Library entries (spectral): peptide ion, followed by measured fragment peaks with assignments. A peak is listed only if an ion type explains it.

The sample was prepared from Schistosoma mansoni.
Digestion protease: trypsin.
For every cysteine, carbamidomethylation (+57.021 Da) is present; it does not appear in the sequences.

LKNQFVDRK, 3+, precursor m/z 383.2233
86.097: 100 [immonium L/I]
129.102: 80 [y(1)-18]
84.081: 74 [immonium K-17]
120.081: 58 [immonium F]
84.045: 20 [immonium Q-17]
147.113: 19 [y(1)]
130.086: 16 [y(1)-17]
517.308: 15 [y(4)]
418.241: 11 [y(3)]
664.379: 9 [y(5)]
303.213: 8 [y(2)]
906.479: 8 [y(7)]
Assignment confidence: 99%